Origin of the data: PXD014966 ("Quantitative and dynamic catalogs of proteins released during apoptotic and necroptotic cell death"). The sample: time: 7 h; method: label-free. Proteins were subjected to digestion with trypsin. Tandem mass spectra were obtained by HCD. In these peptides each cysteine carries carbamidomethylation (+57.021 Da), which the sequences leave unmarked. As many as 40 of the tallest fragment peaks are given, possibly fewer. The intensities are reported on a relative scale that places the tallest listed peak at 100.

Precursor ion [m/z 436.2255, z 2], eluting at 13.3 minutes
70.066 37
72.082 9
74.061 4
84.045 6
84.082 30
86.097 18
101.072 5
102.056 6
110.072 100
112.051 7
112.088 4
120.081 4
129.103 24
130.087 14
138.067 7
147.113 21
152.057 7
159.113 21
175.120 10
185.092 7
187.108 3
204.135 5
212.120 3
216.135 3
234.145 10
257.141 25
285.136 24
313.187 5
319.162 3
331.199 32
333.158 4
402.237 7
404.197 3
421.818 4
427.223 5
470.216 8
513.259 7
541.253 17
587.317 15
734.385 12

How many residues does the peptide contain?
8 residues long.

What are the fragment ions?
70.07 -> imm(P); 84.05 -> imm(Q-NH3); 84.08 -> imm(K-NH3); 101.07 -> imm(Q); 110.07 -> imm(H); 120.08 -> imm(F); 129.10 -> y1-H2O; 130.09 -> y1-NH3; 147.11 -> y1; 185.09 -> internal PS; 216.14 -> y2-H2O; 234.15 -> y2; 257.14 -> a2; 285.14 -> b2; 313.19 -> y3-H2O; 331.20 -> y3; 333.16 -> internal FGQ; 402.24 -> y4; 404.20 -> internal FGQA; 427.22 -> p-H2O 2+; 470.22 -> b4; 513.26 -> a5; 541.25 -> b5; 587.32 -> y6; 734.39 -> y7

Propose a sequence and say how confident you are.
HFGQAPSK, very high

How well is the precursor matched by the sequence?
Expected m/z 436.2247; deviation +1.9 ppm.

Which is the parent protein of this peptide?
Regulation of nuclear pre-mRNA domain-containing protein 2 (RPRD2, Q5VT52), residues 1025 to 1032.